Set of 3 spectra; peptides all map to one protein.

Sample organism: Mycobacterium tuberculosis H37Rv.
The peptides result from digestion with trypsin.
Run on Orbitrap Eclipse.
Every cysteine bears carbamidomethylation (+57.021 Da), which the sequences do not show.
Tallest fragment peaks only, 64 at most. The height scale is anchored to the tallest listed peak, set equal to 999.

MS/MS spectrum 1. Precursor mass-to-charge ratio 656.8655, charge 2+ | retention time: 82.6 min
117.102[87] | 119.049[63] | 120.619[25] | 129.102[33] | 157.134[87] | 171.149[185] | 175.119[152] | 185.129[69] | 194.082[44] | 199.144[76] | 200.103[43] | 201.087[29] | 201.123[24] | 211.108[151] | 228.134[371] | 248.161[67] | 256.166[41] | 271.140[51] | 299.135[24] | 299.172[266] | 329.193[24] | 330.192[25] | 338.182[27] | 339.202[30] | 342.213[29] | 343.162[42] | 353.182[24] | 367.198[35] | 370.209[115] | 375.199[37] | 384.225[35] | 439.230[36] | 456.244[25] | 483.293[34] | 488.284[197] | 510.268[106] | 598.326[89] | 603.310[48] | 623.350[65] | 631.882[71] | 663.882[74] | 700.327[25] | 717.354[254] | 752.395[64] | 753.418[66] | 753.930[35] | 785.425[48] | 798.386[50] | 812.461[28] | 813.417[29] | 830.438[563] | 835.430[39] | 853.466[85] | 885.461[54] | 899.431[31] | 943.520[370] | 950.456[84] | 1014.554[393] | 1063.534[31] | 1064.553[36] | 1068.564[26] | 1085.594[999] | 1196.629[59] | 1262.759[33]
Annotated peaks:
175.119 y1
375.199 y3
488.284 y4
603.310 y5
717.354 y6
830.438 y7
943.520 y8
1014.554 y9
1085.594 y10
228.134 b2
299.172 b3
370.209 b4
483.293 b5
700.327 y6-NH3
813.417 y7-NH3
1068.564 y10-NH3
1196.629 y11-NH3
598.326 y11-H2O++
211.108 b2-NH3
353.182 b4-NH3
342.213 a4
200.103 int(QA)
201.087 int(AE)
256.166 int(AAI)
271.140 int(QAA)
343.162 int(IND)
384.225 int(QAAI)
456.244 int(IIND)
Peptide: VQAAIINDLAER 99%
Looks chimeric with: LALDM(ox)EIATYR/2 at m/z 656.34, with b2 185.129, y2 338.182, y3 439.230, y4 510.268, y5 623.350, y6 752.395, y7 899.431

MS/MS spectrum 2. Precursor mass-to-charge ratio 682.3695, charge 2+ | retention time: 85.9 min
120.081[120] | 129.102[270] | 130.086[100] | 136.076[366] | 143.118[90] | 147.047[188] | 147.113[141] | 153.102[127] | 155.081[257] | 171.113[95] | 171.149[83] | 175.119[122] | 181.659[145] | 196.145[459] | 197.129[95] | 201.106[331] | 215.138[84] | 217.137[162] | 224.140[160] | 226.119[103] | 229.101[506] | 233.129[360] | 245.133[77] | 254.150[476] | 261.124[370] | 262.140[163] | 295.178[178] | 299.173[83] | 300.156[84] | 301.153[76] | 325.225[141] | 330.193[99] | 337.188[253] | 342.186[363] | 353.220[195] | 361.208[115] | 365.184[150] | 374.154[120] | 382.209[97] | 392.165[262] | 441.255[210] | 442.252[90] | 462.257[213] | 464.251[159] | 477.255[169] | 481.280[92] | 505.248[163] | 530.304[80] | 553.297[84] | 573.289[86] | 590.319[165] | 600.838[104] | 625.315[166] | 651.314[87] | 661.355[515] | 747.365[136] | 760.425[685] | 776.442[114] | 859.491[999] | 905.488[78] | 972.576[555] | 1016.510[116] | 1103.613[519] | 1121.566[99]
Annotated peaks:
147.113 y1
262.140 y2
361.208 y3
462.257 y4
590.319 y5
661.355 y6
760.425 y7
859.491 y8
972.576 y9
1103.613 y10
600.838 y11++
261.124 b2
392.165 b3
505.248 b4
129.102 y1-H2O
130.086 y1-NH3
573.289 y5-NH3
374.154 b3-H2O
233.129 a2
477.255 a4
143.118 int(VA-CO)
171.113 int(VA)
201.106 int(PM-CO)
217.137 int(MI-CO)
229.101 int(PM)
245.133 int(MI)
299.173 int(VAQ)
301.153 int(AQT)
342.186 int(PMI)
441.255 int(PMIV)
136.076 Y immonium
Peptide: YPMIVVAQTVDK 99%

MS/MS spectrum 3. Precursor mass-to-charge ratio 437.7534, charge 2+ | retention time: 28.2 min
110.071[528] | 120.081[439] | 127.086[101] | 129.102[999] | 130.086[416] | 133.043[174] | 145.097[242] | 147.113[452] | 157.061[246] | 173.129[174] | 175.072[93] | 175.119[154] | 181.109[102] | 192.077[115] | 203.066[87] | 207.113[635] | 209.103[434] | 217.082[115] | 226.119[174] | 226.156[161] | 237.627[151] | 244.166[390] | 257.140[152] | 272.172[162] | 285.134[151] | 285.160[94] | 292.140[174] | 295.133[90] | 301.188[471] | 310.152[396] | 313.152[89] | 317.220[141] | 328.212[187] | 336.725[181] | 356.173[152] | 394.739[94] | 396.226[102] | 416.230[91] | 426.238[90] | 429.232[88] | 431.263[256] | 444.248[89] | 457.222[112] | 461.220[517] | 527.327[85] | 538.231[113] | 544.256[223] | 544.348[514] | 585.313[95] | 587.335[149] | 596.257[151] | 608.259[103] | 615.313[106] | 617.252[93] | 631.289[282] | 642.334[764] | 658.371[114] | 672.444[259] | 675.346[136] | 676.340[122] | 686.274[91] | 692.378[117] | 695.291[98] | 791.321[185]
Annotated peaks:
147.113 y1
317.220 y3
431.263 y4
544.348 y5
672.444 y6
336.725 y6++
203.066 b2
444.248 b4
615.313 b6
129.102 y1-H2O
130.086 y1-NH3
527.327 y5-NH3
328.212 y6-NH3++
313.152 b3-H2O
426.238 b4-H2O
175.072 a2
Peptide: SDKLNGLK 99%
Looks chimeric with: TAHFCSM(ox)CGPK/3 at m/z 437.85, with y2 244.166, y3 301.188, b3 310.152, b4 457.222, y4 461.220, y5 608.259, b5 617.252, y6 695.291

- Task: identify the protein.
  DNA-directed RNA polymerase subunit beta' (rpoC, P9WGY7).

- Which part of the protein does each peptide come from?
  VQAAIINDLAER (692-703), YPMIVVAQTVDK (704-715), SDKLNGLK (1242-1249).

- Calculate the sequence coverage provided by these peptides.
  A total of 32 of 1316 residues (2%).